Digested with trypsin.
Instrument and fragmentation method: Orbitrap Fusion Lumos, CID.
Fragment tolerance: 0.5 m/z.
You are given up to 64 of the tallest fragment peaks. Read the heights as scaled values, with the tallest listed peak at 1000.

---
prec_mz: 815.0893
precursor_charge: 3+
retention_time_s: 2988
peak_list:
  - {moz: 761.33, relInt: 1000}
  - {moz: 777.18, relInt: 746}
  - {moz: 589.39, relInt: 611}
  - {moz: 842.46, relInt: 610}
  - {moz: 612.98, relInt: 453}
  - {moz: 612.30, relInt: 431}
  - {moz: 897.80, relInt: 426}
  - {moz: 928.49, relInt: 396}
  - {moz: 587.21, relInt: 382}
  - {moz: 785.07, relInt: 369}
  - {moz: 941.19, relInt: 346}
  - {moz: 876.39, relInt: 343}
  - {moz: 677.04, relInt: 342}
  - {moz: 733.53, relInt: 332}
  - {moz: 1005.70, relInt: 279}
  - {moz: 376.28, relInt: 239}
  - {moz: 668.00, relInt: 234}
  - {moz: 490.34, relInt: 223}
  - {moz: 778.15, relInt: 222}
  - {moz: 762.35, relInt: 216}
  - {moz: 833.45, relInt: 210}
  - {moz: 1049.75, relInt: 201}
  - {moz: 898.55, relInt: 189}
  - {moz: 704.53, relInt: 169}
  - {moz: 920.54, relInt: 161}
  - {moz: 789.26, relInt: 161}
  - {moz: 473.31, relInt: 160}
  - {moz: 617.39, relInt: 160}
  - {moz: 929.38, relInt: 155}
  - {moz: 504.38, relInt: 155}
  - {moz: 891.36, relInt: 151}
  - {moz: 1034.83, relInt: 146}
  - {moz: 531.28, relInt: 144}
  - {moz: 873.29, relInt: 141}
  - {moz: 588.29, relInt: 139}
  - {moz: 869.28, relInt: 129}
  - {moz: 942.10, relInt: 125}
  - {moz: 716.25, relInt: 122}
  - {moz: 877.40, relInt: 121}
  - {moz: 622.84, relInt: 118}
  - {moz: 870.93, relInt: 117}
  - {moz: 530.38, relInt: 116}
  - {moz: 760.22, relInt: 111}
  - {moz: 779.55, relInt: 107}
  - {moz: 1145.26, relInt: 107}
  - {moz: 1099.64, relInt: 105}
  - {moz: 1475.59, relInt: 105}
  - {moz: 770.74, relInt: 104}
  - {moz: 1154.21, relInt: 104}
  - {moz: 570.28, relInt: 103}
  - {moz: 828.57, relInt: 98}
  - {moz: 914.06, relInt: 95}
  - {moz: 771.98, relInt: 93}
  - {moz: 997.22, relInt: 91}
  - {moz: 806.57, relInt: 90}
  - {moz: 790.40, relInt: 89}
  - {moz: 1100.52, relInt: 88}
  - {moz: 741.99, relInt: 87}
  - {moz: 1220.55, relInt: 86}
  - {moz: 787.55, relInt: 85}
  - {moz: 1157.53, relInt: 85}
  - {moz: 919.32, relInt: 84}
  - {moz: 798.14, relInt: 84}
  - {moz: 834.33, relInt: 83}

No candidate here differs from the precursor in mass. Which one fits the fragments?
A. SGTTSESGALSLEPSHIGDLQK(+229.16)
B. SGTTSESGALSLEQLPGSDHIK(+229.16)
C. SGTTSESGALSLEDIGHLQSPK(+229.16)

Choice A, SGTTSESGALSLEPSHIGDLQK(+229.16).

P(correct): 0.99
Explained peaks: 376.28 is y1, 504.38 is y2, 617.39 is y3, 789.26 is y5, 612.30 is y9++, 677.04 is y10++, 733.53 is y11++, 777.18 is y12++, 833.45 is y13++, 869.28 is y14++, 897.80 is y15++, 941.19 is y16++, 1005.70 is y17++, 1099.64 is y19++, 891.36 is b10, 1220.55 is b13, 914.06 is b19++, 1034.83 is b21++, 760.22 is b9-H2O, 790.40 is y5 isotope